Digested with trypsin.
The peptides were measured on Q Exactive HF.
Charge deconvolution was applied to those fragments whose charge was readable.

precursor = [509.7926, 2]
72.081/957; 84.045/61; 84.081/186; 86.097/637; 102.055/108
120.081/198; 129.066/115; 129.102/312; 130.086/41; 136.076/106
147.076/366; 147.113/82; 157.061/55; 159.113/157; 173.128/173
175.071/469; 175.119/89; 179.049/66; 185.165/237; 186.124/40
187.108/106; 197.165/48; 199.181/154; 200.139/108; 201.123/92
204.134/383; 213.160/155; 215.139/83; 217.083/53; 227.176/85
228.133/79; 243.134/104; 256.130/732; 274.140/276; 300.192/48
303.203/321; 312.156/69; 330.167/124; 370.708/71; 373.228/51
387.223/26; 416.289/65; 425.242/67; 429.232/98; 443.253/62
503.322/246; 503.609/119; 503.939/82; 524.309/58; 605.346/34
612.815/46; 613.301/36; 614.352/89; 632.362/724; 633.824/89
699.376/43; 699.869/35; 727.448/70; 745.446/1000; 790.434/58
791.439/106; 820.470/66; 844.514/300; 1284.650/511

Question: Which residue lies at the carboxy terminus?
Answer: Lysine, K.

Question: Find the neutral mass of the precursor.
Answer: That works out to 1017.571 Da: (m/z − 1.00728) × 2.

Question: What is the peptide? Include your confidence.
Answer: SSVLESIVGK (confident)

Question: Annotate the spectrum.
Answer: 72.081 imm V, 84.045 imm E-18, 84.081 imm K-17, 86.097 imm L/I, 102.055 imm E, 129.102 y1-18, 130.086 y1-17, 147.076 a2, 147.113 y1, 157.061 b2-18, 173.128 int. SI-28, 175.071 b2, 185.165 int. VL-28, 186.124 y2-18, 187.108 y2-17, 201.123 int. SI, 204.134 y2, 213.160 int. VL, 215.139 int. LE-28, 217.083 int. ES, 243.134 int. LE, 256.130 b3-18, 274.140 b3, 300.192 int. SVL, 303.203 y3, 312.156 int. LES-18, 330.167 int. LES, 373.228 y7^2+, 387.223 b4, 416.289 y4, 429.232 int. SVLE, 443.253 int. LESI, 503.322 y5, 614.352 y6-18, 632.362 y6, 745.446 y7, 844.514 y8

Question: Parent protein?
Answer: Phragmoplastin DRP1A (DRP1A, P42697), residues 48 to 57; number of other genes with the same peptide: 1.

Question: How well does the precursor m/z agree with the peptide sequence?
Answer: The m/z calculates to 509.7926, so the error is 0.0 ppm.